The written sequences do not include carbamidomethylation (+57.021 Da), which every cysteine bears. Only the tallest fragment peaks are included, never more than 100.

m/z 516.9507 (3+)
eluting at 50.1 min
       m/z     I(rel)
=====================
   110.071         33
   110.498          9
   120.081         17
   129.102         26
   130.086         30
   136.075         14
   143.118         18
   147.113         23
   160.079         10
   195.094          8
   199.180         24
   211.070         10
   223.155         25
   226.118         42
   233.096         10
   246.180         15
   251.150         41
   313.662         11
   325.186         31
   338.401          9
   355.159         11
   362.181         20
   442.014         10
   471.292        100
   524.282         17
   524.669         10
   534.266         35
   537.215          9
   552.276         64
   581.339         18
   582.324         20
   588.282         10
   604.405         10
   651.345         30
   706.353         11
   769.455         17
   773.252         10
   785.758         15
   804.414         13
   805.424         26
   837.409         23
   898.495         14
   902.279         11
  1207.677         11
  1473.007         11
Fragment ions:
  147.113 y1
  246.180 y2
  471.292 y4
  769.455 y7
  898.495 y8
  251.150 b2
  552.276 b5
  651.345 b6
  837.409 b8
  129.102 y1-H2O
  130.086 y1-NH3
  582.324 y5-NH3
  362.181 b3-H2O
  534.266 b5-H2O
  223.155 a2
  524.282 a5
  226.118 QP internal
  325.186 PQV internal
  110.071 imm. H
Matches:
* HLETAVEGLQPQVK (0.99)
Modified residues: none
Elemental formula: C68H113N19O22
Calculated monoisotopic mass: 1547.8308 Da
Matched intensity: 65%
Cleavages seen: 8 of 13
Protein match: Uncharacterized LOC115571939 (LOC115571939, A0A671WYR0)
Residues: 1007-1020
Precursor neutral mass: 1547.830 Da
Order taken from the database: H1-L2, E3-A5, L9-Q10, P11-Q12

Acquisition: Derived from Sparus aurata. Digestion enzyme: trypsin. Data were collected on Q Exactive.